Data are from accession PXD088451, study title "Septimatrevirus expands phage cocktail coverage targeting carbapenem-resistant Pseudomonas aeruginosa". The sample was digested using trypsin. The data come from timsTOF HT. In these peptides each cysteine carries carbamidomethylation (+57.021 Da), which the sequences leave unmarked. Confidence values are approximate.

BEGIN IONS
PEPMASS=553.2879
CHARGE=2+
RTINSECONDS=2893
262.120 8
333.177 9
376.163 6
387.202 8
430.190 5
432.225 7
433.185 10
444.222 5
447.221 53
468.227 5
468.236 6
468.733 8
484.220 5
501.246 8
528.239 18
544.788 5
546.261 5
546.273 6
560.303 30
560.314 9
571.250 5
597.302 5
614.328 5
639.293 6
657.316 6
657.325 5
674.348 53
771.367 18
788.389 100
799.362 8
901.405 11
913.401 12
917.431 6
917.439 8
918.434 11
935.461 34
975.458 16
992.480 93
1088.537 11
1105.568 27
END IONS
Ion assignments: y3 333.177 | y4 447.221 | y5 560.303 | y6 674.348 | y7 788.389 | y8 935.461 | y8++ 468.236 | y9 992.480 | b4 432.225 | b5 546.261 | y4-NH3 430.190 | y6-NH3 657.316 | y7-NH3 771.367 | y8-H2O 917.439 | y8-NH3 918.434 | y9-NH3 975.458 | p 1105.568 | int. FN 262.120 | int. FNN 376.163 | int. GFNN 433.185
Ranking: {"LGFNNINDAK": 0.99}
Mods: none
Formula: C48H76N14O16
Error: +4.4 ppm
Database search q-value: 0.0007
Protein: Uncharacterized protein (A0A6M4B9T0)
Location: 715-724
Specificity: one end was not made by the enzyme
Residues whose order the peaks leave open: D8-K10